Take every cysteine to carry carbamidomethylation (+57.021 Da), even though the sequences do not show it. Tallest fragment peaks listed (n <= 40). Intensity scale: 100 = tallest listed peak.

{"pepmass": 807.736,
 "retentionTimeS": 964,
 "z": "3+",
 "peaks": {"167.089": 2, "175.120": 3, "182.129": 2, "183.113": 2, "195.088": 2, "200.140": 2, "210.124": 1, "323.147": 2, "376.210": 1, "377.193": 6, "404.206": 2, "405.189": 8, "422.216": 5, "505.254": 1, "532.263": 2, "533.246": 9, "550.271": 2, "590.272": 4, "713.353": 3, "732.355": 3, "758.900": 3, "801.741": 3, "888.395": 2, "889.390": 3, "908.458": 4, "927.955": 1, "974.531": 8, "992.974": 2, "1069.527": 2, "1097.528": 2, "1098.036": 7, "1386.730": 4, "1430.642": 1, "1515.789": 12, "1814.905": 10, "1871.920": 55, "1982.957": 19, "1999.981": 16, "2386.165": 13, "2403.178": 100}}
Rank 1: QVGHQGPSDEQQRPGSSISGTIR 90%
Modified residues: none; Bonds covered: 9 of 22; Species: Sordaria macrospora; Measured neutral mass: 2420.186 Da
Assignments: 175.120 = y1; 195.088 = internal GH; 200.140 = a2; 210.124 = b2-18; 323.147 = internal GHQ; 404.206 = b4-18; 405.189 = b4-17; 422.216 = b4; 532.263 = b5-18; 533.246 = b5-17; 550.271 = b5; 590.272 = b6-17; 801.741 = p-18^3; 888.395 = b17^2; 889.390 = b9-17; 927.955 = y18-17^2; 974.531 = y10; 1097.528 = y21^2; 1386.730 = y13; 1430.642 = b13-17; 1515.789 = y14; 1814.905 = y17; 1871.920 = y18; 1982.957 = y19-17; 1999.981 = y19

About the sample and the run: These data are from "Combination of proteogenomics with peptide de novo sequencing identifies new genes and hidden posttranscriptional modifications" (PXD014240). Taxon: Sordaria macrospora. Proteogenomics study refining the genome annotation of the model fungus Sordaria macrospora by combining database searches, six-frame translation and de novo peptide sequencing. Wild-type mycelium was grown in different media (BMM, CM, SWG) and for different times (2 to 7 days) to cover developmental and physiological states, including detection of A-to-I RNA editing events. Conditions of this sample: strain: R19027 (wild type); genotype: wild type; genome: PRJNA391581; material: mycelium; time: 7 days; medium: BMM liquid medium; method: trypsin digestion, pH 8. Proteolysis was carried out with trypsin.